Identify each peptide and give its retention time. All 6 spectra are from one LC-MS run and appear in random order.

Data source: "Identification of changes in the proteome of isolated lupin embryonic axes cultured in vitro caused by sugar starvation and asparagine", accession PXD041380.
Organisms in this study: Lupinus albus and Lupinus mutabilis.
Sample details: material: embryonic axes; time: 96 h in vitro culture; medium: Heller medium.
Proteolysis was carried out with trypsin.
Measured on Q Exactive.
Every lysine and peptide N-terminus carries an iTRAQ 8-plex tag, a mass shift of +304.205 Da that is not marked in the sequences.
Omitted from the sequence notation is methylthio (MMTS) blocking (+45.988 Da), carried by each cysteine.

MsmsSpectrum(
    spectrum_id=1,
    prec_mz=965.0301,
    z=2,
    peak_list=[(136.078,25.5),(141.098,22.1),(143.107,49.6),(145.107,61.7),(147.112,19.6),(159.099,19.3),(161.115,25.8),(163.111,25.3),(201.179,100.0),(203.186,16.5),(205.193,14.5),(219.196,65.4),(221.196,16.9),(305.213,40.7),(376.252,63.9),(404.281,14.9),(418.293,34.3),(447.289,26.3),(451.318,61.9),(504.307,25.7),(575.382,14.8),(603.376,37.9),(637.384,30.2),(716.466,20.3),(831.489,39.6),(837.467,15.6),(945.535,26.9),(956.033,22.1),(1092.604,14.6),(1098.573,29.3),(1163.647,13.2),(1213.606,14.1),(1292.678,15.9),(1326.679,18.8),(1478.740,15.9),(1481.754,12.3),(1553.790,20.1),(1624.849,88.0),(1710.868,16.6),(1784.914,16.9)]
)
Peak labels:
whole tag	305.213
b1	376.252
b2	447.289
y1	451.318
b3	504.307
a4	575.382
b4	603.376
y3	637.384
b5	716.466
b6	831.489
y5	837.467
b7	945.535
precursor-18^2+	956.033
b8	1092.604
y7	1098.573
b9	1163.647
y8	1213.606
b10	1292.678
y9	1326.679
b12	1478.740
y12	1553.790
Putative IDs:
- AAGVLDNFAEGEK [almost certain]
RT: 92.7 min

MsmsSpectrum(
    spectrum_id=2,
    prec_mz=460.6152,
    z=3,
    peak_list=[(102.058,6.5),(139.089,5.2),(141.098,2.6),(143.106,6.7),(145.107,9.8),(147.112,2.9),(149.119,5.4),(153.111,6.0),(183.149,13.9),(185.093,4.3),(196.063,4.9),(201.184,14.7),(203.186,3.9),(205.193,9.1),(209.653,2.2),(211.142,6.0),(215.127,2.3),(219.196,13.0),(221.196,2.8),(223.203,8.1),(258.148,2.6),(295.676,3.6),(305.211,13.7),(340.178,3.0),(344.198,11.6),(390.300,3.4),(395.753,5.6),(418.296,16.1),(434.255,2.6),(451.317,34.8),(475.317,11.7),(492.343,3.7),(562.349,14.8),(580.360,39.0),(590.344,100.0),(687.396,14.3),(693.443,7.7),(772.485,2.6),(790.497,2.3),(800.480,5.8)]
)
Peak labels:
internal PL-28	183.149
internal PL	211.142
whole tag	305.211
a1	390.300
y4^2+	395.753
b1	418.296
y1	451.317
b2	475.317
a3	562.349
y2	580.360
b3	590.344
b4	687.396
y3	693.443
y4-18	772.485
y4	790.497
b5	800.480
Putative IDs:
- IGDPLEK [almost certain]
RT: 56.1 min

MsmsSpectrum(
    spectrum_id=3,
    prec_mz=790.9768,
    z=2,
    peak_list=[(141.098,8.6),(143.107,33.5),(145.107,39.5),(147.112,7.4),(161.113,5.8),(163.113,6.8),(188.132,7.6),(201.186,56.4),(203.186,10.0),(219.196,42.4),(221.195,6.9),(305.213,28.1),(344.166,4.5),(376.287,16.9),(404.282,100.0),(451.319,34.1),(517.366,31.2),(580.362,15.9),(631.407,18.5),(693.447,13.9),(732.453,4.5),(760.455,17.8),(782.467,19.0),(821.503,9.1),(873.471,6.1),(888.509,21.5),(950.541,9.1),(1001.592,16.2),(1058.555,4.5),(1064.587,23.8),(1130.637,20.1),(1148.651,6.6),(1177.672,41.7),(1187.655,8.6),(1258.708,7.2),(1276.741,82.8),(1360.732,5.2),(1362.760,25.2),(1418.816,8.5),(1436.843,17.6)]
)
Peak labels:
whole tag	305.213
a1	376.287
b1	404.282
y1	451.319
b2	517.366
y2	580.362
b3	631.407
y3	693.447
a4	732.453
b4	760.455
precursor-17^2+	782.467
y4	821.503
b5	888.509
y5	950.541
b6	1001.592
y6	1064.587
b7	1130.637
y7	1177.672
Putative IDs:
- VINEQLEK [almost certain]
RT: 51.2 min

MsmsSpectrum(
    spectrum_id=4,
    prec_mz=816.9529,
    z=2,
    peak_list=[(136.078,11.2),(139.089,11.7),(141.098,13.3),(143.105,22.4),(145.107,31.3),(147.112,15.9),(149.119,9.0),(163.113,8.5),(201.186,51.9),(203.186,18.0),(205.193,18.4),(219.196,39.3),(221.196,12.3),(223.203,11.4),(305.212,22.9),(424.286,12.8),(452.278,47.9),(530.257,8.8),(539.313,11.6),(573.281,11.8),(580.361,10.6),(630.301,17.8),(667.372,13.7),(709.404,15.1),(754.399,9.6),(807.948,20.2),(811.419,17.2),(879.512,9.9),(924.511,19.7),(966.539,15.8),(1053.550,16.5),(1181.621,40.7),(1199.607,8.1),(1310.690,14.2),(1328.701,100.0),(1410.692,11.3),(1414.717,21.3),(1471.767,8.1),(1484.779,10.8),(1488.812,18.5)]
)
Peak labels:
whole tag	305.212
a1	424.286
b1	452.278
b2	539.313
y2	580.361
b3	667.372
y3	709.404
b4	754.399
precursor-18^2+	807.948
b5	811.419
y5	879.512
b6	924.511
y6	966.539
b7	1053.550
y8	1181.621
Putative IDs:
- FSQSGIEEK [almost certain]
RT: 45.4 min

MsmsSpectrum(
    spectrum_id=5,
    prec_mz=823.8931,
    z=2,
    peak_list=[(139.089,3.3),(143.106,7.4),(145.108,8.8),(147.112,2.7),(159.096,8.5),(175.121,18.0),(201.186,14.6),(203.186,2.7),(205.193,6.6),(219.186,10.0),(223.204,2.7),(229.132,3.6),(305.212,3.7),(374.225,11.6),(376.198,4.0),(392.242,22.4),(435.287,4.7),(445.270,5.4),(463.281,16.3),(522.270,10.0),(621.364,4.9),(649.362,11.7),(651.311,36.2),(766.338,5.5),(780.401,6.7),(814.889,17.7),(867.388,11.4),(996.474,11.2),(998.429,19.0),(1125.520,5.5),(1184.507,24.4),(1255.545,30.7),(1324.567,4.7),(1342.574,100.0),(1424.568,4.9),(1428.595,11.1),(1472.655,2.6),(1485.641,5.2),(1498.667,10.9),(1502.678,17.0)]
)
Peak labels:
y1	175.121
y2-17	229.132
whole tag	305.212
y3-17	376.198
b1	392.242
a2	435.287
b2-18	445.270
b2	463.281
y4	522.270
a3	621.364
b3	649.362
y5	651.311
y6	766.338
b4	780.401
precursor-18^2+	814.889
y7	867.388
b6	996.474
y8	998.429
b7	1125.520
y9	1184.507
y10	1255.545
b10	1472.655
Putative IDs:
- SAWMTDEEFAR [almost certain]
RT: 84.2 min

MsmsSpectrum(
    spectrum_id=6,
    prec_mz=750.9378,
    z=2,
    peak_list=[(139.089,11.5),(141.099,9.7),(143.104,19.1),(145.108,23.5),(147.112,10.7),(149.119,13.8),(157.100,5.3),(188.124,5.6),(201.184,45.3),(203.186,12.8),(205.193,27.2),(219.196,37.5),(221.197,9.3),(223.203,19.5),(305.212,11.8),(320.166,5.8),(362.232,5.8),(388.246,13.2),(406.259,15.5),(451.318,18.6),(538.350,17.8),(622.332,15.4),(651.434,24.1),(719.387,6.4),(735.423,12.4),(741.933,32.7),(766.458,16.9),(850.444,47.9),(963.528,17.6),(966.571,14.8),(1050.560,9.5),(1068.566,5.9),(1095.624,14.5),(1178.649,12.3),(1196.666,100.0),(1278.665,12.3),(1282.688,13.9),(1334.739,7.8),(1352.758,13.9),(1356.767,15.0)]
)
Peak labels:
whole tag	305.212
b1	406.259
y1	451.318
y2	538.350
b3	622.332
y3	651.434
b4	735.423
precursor-18^2+	741.933
y4	766.458
b5	850.444
b6	963.528
y6	966.571
b7	1050.560
y7	1095.624
Putative IDs:
- TESIDLSK [almost certain]
RT: 48.5 min